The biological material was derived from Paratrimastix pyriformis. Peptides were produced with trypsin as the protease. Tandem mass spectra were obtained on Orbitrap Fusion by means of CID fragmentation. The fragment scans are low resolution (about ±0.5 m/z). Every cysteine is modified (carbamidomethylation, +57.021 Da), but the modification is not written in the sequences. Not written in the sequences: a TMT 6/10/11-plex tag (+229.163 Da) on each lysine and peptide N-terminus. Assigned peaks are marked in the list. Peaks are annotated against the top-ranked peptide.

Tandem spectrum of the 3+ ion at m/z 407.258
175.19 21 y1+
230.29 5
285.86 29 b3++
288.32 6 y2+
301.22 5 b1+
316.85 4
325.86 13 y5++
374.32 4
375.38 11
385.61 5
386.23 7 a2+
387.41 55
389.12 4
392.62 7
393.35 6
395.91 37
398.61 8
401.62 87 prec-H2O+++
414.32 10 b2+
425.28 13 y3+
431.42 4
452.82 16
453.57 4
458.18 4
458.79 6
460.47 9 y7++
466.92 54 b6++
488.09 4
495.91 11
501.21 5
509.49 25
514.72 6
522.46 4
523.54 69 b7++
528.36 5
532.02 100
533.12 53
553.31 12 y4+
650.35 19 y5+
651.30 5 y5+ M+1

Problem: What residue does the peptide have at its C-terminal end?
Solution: R, arginine.

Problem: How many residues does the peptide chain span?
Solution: The peptide has 8 residues.

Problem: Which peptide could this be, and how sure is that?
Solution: ALRPQHLR
Estimated confidence: almost certain
Could also be: -

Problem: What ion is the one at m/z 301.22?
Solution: That peak, m/z 301.22, is b1+: the first residue (A), charge 1+.

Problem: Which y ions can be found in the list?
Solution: y1, y2, y3, y4, y5 and y7.

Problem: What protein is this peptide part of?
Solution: Vint domain-containing protein (PAPYR_4023, A0ABQ8UNB4), residues 126 to 133.